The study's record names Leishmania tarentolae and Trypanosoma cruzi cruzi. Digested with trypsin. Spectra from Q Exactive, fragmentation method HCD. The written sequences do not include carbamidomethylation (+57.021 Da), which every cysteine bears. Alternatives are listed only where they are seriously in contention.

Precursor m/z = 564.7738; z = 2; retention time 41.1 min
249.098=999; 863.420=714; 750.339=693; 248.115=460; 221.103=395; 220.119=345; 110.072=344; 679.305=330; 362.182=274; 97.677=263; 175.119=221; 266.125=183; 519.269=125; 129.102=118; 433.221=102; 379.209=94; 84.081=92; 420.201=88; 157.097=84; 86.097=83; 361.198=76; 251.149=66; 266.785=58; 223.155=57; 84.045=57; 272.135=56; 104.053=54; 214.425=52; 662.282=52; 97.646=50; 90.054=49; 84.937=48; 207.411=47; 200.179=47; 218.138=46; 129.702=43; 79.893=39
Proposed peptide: QHLACVMNR, probability 99%
Calculated mass: 1127.5328 Da
Mass error: +0.2 ppm
Bond coverage: 6 of 8
From protein: Uncharacterized protein (LtaPh_2716400, A0A640KKM9)
Position in protein: 97-105
Organism: Leishmania tarentolae
Measured neutral mass: 1127.533 Da
Residues the ladder does not order: Q1-H2, M7-N8
Marked peaks: 175.119 y1 +R | 420.201 y3 +MN | 519.269 y4 +V | 679.305 y5 +C | 750.339 y6 +A | 863.420 y7 +L | 266.125 b2 +QH | 379.209 b3 +L | 272.135 y2-17 | 662.282 y5-17 | 248.115 b2-18 | 249.098 b2-17 | 361.198 b3-18 | 362.182 b3-17 | 433.221 b4-17 | 223.155 HL-28 internal | 251.149 HL internal | 84.045 imm. Q-17 | 86.097 imm. L/I | 104.053 imm. M | 110.072 imm. H